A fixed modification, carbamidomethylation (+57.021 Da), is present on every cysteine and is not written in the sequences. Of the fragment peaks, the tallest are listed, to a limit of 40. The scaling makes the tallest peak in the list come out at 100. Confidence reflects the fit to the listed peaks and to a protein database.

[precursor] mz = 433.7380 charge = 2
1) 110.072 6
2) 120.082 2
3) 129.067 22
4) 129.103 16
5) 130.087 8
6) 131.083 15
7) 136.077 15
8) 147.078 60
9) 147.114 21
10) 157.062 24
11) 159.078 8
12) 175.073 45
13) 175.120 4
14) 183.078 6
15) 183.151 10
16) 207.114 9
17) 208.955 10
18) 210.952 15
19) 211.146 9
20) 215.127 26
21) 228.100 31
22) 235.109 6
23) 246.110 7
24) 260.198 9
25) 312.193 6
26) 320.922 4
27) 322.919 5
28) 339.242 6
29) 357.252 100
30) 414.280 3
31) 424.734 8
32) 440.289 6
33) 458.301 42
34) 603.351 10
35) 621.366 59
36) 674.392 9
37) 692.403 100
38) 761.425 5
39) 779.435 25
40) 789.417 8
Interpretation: SSAYTPLK
Estimated confidence: high
Runners-up: -
Modifications: none | Share of listed intensity explained: 86% | Protein's organism: Homo sapiens | Precursor neutral mass: 865.461 Da | Residues whose order the peaks leave open: none
Annotation:
- 147.114: y1
- 260.198: y2
- 357.252: y3
- 458.301: y4
- 621.366: y5
- 692.403: y6
- 779.435: y7
- 175.073: b2
- 246.110: b3
- 129.103: y1-H2O
- 130.087: y1-NH3
- 339.242: y3-H2O
- 440.289: y4-H2O
- 603.351: y5-H2O
- 674.392: y6-H2O
- 761.425: y7-H2O
- 157.062: b2-H2O
- 228.100: b3-H2O
- 147.078: a2
- 424.734: parent-H2O++
- 131.083: internal SA-CO
- 159.078: internal SA
- 183.151: internal PL-CO
- 207.114: internal AY-CO
- 211.146: internal PL
- 235.109: internal AY
- 312.193: internal TPL
- 136.077: imm(Y)

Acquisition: The sample analysed here came from Homo sapiens. Fragmentation by HCD.